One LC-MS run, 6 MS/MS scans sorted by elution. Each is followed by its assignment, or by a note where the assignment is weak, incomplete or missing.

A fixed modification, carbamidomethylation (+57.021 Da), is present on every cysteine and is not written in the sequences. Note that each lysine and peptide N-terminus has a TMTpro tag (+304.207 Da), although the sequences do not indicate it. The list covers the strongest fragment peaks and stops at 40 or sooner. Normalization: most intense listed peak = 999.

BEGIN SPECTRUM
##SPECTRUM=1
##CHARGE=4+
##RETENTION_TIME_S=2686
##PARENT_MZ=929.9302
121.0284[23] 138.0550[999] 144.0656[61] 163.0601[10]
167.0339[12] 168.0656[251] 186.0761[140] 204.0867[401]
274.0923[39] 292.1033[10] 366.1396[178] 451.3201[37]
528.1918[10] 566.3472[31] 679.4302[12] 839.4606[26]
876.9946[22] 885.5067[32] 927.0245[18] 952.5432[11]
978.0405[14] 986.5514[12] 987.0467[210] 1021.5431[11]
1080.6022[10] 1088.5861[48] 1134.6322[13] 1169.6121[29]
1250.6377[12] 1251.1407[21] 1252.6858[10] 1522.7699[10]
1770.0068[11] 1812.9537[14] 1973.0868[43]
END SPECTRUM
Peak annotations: 451.3201 y1; 566.3472 y2; 679.4302 y3; 839.4606 y4; 952.5432 y5; 1080.6022 y6; 1252.6858 y8; 138.0550 HexNAc fragment; 144.0656 HexNAc fragment; 168.0656 HexNAc-2H2O; 186.0761 HexNAc-H2O; 204.0867 HexNAc; 366.1396 HexHexNAc; 528.1918 Hex2HexNAc; 885.5067 Y0²⁺; 987.0467 Y1²⁺; 1088.5861 Y2²⁺; 1169.6121 Y3²⁺; 1250.6377 Y4²⁺; 1770.0068 Y0; 1973.0868 Y1; 1251.1407 Y4²⁺+i
Peptide candidates:
* NVTAQICIDK, glycosylated (about 1947 Da of glycan, composition uncertain), 90%

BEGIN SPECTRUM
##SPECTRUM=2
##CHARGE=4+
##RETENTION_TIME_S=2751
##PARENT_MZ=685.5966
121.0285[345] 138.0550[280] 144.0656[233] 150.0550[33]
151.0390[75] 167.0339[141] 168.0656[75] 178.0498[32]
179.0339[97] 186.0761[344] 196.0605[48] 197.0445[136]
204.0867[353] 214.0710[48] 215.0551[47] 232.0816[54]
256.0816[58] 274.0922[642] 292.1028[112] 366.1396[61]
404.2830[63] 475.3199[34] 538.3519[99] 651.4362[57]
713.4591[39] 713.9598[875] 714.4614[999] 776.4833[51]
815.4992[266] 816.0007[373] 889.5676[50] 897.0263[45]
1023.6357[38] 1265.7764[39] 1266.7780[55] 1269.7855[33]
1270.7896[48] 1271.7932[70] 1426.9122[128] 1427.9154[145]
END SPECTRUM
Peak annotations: 538.3519 y2; 651.4362 y3; 1023.6357 y7; 404.2830 b1; 475.3199 b2; 776.4833 b5; 889.5676 b6; 138.0550 HexNAc fragment; 144.0656 HexNAc fragment; 168.0656 HexNAc-2H2O; 186.0761 HexNAc-H2O; 204.0867 HexNAc; 274.0922 NeuAc-H2O; 292.1028 NeuAc; 366.1396 HexHexNAc; 713.9598 Y0²⁺; 815.4992 Y1²⁺; 1426.9122 Y0; 714.4614 Y0²⁺+i; 816.0007 Y1²⁺+i; 1427.9154 Y0+i
Peptide candidates:
* VATTVISK, carrying O-linked sugar of composition HexNAc2Hex2NeuAc2 (+1312.455 Da) at an undetermined site, 90%

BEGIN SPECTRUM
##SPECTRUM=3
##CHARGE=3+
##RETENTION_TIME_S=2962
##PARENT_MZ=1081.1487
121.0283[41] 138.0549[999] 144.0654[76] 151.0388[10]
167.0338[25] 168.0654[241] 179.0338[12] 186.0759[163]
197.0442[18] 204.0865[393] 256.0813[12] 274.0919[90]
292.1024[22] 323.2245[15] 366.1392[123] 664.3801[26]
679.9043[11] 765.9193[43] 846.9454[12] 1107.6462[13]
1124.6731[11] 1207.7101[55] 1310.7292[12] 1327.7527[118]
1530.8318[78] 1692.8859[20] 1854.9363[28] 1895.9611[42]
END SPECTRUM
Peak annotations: -
Peptide candidates: unidentified

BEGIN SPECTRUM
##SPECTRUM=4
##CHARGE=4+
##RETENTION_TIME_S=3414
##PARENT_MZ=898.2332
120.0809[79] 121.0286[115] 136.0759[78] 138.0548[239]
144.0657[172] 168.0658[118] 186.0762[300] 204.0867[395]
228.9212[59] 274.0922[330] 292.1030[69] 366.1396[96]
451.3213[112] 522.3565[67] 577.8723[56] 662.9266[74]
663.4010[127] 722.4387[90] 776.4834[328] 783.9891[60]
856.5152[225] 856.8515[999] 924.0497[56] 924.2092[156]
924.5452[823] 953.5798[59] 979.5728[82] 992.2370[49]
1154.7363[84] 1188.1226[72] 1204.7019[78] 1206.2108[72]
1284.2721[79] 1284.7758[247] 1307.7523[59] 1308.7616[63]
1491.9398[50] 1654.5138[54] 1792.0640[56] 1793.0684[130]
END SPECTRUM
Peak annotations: 451.3213 y1; 522.3565 y2; 722.4387 y4; 1154.7363 y5; 577.8723 y5²⁺; 662.9266 y7²⁺; 783.9891 y9²⁺; 1793.0684 y11; 953.5798 y12²⁺; 663.4010 b4; 776.4834 b5; 138.0548 HexNAc fragment; 144.0657 HexNAc fragment; 168.0658 HexNAc-2H2O; 186.0762 HexNAc-H2O; 204.0867 HexNAc; 274.0922 NeuAc-H2O; 292.1030 NeuAc; 366.1396 HexHexNAc; 856.8515 Y0³⁺; 924.5452 Y1³⁺; 1284.7758 Y0²⁺
Peptide candidates:
* SATVIPEIEGIKAEAK with O-linked sugar of composition HexNAc2Hex2NeuAc1 (+1021.360 Da) (unlocalised), 90%

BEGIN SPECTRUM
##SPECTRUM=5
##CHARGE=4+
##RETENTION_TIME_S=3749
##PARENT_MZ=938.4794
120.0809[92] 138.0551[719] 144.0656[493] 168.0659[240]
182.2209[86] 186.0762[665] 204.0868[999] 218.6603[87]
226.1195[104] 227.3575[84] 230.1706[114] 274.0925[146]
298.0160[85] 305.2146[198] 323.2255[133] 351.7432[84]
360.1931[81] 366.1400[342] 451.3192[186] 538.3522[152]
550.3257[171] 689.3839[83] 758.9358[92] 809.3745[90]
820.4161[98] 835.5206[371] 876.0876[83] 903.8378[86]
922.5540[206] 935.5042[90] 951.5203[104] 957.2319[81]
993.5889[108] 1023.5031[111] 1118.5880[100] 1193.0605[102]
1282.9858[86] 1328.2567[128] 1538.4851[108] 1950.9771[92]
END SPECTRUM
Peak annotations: -
Peptide candidates: unknown

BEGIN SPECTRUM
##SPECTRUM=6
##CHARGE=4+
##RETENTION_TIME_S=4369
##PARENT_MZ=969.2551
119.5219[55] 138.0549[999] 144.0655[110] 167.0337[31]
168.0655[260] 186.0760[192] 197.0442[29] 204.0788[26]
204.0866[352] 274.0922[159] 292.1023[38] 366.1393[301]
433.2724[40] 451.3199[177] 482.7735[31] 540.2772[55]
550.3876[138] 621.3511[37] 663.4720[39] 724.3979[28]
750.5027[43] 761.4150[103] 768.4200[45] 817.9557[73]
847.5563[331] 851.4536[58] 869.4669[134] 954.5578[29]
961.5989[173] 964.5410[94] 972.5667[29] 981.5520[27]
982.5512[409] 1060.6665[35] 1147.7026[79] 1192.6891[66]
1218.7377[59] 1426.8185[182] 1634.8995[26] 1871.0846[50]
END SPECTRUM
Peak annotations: 451.3199 y1; 550.3876 y2; 663.4720 y3; 750.5027 y4; 847.5563 y5; 961.5989 y6; 1060.6665 y7; 1147.7026 y8; 1218.7377 y9; 1871.0846 y15; 433.2724 b1; 621.3511 b3; 768.4200 b4; 869.4669 b5; 982.5512 b6; 1192.6891 b8; 1634.8995 b12; 851.4536 b5-H2O; 964.5410 b6-H2O; 954.5578 a6; 138.0549 HexNAc fragment; 144.0655 HexNAc fragment; 168.0655 HexNAc-2H2O; 186.0760 HexNAc-H2O; 204.0866 HexNAc; 274.0922 NeuAc-H2O; 292.1023 NeuAc; 366.1393 HexHexNAc; 1426.8185 Y0²⁺; 540.2772 PLSNQ internal
Peptide candidates:
* QSTFTLPLSNQLASVNPSLVK and O-linked sugar of composition HexNAc2Hex2NeuAc1 (+1021.360 Da), position not fixed by the fragments, 90%

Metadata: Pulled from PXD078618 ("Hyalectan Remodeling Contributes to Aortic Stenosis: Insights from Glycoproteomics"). Sample species: Homo sapiens. Glycoproteomic profiling of human aortic valve leaflets to study extracellular matrix and proteoglycan (hyalectan) remodeling in calcific aortic valve disease. Control valves from transplant donors were compared with noncalcified and calcified regions of diseased valves, multiplexed by TMTpro labelling with a pooled reference channel. Conditions of this sample: material: aortic valve leaflet; extract: guanidine HCl extract, glycopeptide enriched (HILIC-Z); multiplexed groups: control valve, noncalcified and calcified regions of diseased valve, pooled reference. The digest was prepared with trypsin. Peptides were fragmented with HCD and the spectra were recorded on Orbitrap Ascend.